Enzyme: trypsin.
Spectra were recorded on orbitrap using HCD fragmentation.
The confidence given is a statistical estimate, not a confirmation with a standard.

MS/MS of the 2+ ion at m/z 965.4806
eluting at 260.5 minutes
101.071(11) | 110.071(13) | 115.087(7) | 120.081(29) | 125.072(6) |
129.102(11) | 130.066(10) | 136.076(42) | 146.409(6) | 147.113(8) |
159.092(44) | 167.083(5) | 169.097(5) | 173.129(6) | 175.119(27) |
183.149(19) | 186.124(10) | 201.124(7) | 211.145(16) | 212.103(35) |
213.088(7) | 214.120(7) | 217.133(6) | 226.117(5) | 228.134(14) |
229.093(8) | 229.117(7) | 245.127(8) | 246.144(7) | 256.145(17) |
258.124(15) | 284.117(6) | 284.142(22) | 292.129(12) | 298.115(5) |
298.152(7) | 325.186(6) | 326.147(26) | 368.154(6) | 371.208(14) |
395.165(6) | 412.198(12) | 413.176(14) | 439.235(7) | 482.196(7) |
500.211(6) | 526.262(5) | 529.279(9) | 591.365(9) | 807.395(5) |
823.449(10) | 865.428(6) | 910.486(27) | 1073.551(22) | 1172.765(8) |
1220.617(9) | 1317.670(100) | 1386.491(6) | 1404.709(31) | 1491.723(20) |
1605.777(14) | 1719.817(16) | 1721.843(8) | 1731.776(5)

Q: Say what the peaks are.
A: 175.12 y1 +R, 591.37 y5, 823.45 y7 +TM, 910.49 y8 +S, 1073.55 y9 +Y, 1220.62 y10 +F, 1317.67 y11 +P, 1404.71 y12 +S, 1491.72 y13 +S, 1605.78 y14 +N, 1719.82 y15 +N, 211.15 b2 +LP, 325.19 b3 +N, 439.24 b4 +N, 526.26 b5 +S, 183.15 a2, 212.10 int. PN, 217.13 int. PF-CO, 229.09 int. NN, 245.13 int. PF, 326.15 int. PNN, 413.18 int. PNNS, 500.21 int. PNNSS, 120.08 Imm-F, 136.08 Imm-Y

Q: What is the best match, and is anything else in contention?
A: LPNNSSPFYSTMGFLVR (prob. 0.99)